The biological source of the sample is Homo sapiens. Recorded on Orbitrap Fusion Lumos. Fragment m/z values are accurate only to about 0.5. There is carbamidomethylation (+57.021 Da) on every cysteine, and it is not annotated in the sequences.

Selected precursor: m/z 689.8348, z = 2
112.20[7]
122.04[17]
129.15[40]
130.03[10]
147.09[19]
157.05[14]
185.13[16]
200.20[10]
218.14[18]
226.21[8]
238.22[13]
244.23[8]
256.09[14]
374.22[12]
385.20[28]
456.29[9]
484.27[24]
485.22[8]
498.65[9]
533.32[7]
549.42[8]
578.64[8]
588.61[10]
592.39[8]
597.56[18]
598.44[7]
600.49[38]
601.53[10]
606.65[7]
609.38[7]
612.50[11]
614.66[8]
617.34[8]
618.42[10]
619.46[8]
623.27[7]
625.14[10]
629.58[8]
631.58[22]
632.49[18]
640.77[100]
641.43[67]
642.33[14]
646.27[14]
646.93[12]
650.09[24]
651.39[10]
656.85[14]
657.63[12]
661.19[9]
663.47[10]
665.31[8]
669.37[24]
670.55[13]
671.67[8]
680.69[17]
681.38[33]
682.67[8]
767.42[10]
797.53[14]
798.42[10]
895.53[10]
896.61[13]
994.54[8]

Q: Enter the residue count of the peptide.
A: Its length is 10 residues.

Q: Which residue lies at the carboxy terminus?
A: Lysine (K).

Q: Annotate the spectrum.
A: {"147.09": "y1 +K", "895.53": "y6", "994.54": "y7 +V", "385.20": "b3 +QKQ", "484.27": "b4 +V", "129.15": "y1-18", "797.53": "y6-98", "456.29": "a4", "640.77": "precursor-98^2", "485.22": "b4+i"}

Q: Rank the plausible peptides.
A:
1. QKQVIT[+79.9663]FCFK | probable

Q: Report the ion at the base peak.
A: What appears at m/z 640.77 is precursor-98^2, namely the whole peptide after loss of phosphoric acid.